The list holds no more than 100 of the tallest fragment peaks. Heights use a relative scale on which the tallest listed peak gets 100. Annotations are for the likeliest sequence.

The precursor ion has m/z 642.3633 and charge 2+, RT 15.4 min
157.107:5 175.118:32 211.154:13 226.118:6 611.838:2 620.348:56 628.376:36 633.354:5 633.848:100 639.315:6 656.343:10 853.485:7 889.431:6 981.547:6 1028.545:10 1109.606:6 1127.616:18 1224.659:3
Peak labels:
ion	m/z
y1	175.118
y5	656.343
y9	1028.545
y10	1127.616
b6	628.376
b8	853.485
b9	981.547
b10	1109.606
y1-H2O	157.107
y5-NH3	639.315
p-H2O 2+	633.354
p-NH3 2+	633.848
internal PQ	226.118
Potential peptides: {"RVTGLTPQQQR": "99%"}
PTMs: none | Formula: C53H94N20O17 | Calculated mass: 1282.7106 Da | Precursor error: +1.1 ppm | Intensity explained: 76% | Backbone bonds with an ion: 6 of 10 | Measured neutral mass: 1282.712 Da | Order not shown by the fragments: T3-T6, P7-Q8

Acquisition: Recorded for this sample: organism: Homo sapiens; material: dental calculus (archaeological); extract: SP3 protein extraction, trypsin digest. The sample was digested using trypsin. The mass spectrometer was Q Exactive.